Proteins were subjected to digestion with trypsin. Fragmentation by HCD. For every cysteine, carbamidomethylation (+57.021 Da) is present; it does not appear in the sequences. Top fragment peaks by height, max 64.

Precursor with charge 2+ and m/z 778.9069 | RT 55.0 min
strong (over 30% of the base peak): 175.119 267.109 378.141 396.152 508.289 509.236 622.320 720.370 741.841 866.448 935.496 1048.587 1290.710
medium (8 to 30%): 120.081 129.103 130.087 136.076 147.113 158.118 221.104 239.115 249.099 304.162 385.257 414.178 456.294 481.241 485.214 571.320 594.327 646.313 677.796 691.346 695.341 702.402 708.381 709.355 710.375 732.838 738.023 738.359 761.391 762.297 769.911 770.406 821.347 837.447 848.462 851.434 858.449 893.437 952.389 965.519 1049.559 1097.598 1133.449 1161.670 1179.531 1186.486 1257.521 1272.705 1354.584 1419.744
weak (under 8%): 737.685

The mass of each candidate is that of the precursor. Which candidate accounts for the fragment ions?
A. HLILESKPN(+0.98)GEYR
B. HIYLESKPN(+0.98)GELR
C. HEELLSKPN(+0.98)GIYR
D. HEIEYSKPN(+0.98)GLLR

Candidate C: HEELLSKPN(+0.98)GIYR.

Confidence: secure, 99%
Fragment assignments: 136.076 = imm Y, 175.119 = y1, 239.115 = a2, 249.099 = b2-H2O, 267.109 = b2, 378.141 = b3-H2O, 396.152 = b3, 481.241 = a4, 508.289 = y4, 509.236 = b4, 594.327 = a5, 622.320 = b5, 691.346 = b6-H2O, 709.355 = b6, 710.375 = y12 2+, 720.370 = y6, 769.911 = prec-H2O 2+, 770.406 = prec-H2O 2+ 13C, 837.447 = b7, 848.462 = y7, 935.496 = y8, 1048.587 = y9, 1161.670 = y10, 1272.705 = y11-H2O, 1290.710 = y11, 1419.744 = y12